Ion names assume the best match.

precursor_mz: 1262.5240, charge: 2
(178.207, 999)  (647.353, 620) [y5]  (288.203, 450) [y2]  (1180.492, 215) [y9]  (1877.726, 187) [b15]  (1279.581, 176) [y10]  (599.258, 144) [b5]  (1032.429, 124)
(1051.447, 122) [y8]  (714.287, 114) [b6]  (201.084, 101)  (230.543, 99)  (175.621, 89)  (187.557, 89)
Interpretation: STC(cam)IHDEDTWVEC(cam)EDPFDLR
Certainty: 0.90
Mods: carbamidomethylation on C3 and carbamidomethylation on C13
Monoisotopic mass: 2523.0319 Da
Intensity explained: 57%
Observed mass: 2523.033 Da
Order taken from the database: S1-H5, E7-W10, C13-D15, P16-D18, L19-R20

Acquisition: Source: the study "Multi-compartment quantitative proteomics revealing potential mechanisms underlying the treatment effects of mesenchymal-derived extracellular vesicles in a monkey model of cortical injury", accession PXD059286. This one is from Macaca mulatta. Proteins were subjected to digestion with trypsin. MS/MS on Orbitrap Fusion Lumos, fragmentation by HCD.